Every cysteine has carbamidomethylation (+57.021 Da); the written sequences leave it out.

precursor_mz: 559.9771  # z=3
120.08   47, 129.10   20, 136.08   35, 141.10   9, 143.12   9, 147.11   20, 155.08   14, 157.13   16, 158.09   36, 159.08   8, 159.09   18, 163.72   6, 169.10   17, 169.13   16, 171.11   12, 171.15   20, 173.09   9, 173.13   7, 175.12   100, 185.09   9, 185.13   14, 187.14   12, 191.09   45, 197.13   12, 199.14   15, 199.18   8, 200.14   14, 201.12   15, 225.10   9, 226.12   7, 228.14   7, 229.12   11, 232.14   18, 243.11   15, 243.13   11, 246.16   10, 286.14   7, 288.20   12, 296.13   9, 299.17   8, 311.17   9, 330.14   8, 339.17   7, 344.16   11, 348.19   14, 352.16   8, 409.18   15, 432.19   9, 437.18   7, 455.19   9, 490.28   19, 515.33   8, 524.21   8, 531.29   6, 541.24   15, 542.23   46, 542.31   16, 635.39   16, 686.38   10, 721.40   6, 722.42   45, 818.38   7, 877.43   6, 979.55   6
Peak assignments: Imm-F (120.08), y1-NH3 (158.09), a2 (171.15), y1 (175.12), b2 (199.14), int AGV (228.14), y2 (288.20), y9++ (490.28), y5 (635.39), y6 (722.42), y9 (979.55)
Sequence: VVEAGVGSGSLSSFLLR (prob. 0.90)
PTMs: none; Monoisotopic mass: 1676.9097 Da; Intensity explained: 32%; Bond coverage: 6 of 16; From protein: tRNA (adenine(58)-N(1))-methyltransferase TrmI (trmI, A0ABY3ZB07); Protein positions: 110-126; Neutral mass: 1676.909 Da; Order not shown by the fragments: E3-S8, G9-L11, S13-L15

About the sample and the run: The sample analysed here came from Streptomyces rimosus subsp. rimosus. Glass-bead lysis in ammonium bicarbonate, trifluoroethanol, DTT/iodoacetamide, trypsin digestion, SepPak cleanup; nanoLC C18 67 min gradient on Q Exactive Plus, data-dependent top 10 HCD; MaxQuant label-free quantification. Recorded for this sample: material: cells. The proteins were cleaved with trypsin. Processing: isotope clusters collapsed and converted to charge 1; other peaks left as measured.